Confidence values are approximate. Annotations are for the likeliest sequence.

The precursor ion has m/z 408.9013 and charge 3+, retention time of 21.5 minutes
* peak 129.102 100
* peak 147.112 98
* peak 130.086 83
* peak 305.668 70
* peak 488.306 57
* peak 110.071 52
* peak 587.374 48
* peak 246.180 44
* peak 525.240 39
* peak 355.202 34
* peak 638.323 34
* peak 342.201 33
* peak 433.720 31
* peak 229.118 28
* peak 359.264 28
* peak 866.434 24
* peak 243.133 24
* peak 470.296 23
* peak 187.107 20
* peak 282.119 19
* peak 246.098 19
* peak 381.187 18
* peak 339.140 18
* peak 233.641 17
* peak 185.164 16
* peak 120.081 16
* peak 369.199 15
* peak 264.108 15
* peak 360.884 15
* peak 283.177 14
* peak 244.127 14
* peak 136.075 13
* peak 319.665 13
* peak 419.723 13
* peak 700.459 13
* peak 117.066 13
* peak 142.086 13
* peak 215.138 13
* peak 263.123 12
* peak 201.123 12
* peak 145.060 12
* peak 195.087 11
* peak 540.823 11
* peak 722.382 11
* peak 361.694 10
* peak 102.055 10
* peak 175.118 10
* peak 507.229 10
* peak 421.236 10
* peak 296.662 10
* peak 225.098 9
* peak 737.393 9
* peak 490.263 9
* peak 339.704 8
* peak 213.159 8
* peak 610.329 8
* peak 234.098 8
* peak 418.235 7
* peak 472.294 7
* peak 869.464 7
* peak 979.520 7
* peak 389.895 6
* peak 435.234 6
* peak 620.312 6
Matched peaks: 147.112: y1 +K; 246.180: y2 +V; 359.264: y3 +L; 488.306: y4 +E; 587.374: y5 +V; 700.459: y6 +I; 472.294: y8(2+) +GK(cm); 540.823: y9(2+) +H; 360.884: y9(3+); 389.895: y10(3+) +S; 145.060: b2 +GS; 282.119: b3 +H; 339.140: b4 +G; 525.240: b5 +K(cm); 263.123: b5(2+); 638.323: b6 +I; 319.665: b6(2+); 737.393: b7 +V; 369.199: b7(2+); 866.434: b8 +E; 433.720: b8(2+); 979.520: b9 +L; 490.263: b9(2+); 129.102: y1-H2O; 130.086: y1-NH3; 470.296: y4-H2O; 264.108: b3-H2O; 507.229: b5-H2O; 620.312: b6-H2O; 117.066: a2; 610.329: a6; 185.164: int. IV-CO; 195.087: int. HG; 201.123: int. VE-CO; 213.159: int. IV; 215.138: int. EL-CO; 225.098: int. SH; 229.118: int. VE; 243.133: int. EL; 244.127: int. GK(cm); 342.201: int. IVE; 381.187: int. HGK(cm); 102.055: immonium E; 110.071: immonium H
Best hit: GSHGK(cm)IVELVK
Certainty: 75%
Neutral mass: 1223.682 Da

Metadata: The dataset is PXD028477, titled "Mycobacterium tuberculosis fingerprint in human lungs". Species in the dataset: Homo sapiens and Mycobacterium tuberculosis H37Rv. Sample conditions: material: exhaled breath condensate; extract: total protein, trypsin digest. The digestion used trypsin. Acquisition instrument: Q Exactive HF-X.